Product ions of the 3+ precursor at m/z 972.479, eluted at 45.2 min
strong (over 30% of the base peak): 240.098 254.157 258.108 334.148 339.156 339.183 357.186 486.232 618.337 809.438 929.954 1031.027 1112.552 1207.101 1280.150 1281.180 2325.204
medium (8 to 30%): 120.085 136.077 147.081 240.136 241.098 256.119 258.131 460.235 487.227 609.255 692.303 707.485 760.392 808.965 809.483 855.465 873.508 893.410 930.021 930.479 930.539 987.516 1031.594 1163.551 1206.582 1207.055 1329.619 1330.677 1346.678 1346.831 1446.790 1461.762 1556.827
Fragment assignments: 2325.204 y20 | 1031.027 y18++ | 240.098 b2-H2O | 1112.552 y19++ | 258.108 b2 | 1207.101 y21++ M+1 | 339.156 b3-H2O | 486.232 b4-H2O | 357.186 b3 | 1280.150 y22++ | 618.337 y5 | 1206.582 y21++ | 808.965 y14++ | 120.085 immonium F | 930.539 y16++ M+1 | 930.021 y16++ | 136.077 immonium Y | 893.410 y7-NH3 | 987.516 y17++ | 692.303 b6 | 760.392 y13++ | 1329.619 y23++ | 1346.678 y11-NH3 | 487.227 b4-NH3
Ranked matches:
  EQVFSTYSDNQPGVLIQVYEGERTR, fairly high, 90%
Backbone bonds with an ion: 11 of 24; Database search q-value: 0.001; Order not shown by the fragments: E1-Q2, N10-Q11, G13-E20, G21-R25

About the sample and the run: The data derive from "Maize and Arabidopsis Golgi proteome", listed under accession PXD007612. The study covers Arabidopsis thaliana and Zea mays. Peptides were produced with trypsin as the protease. Run on TripleTOF 5600.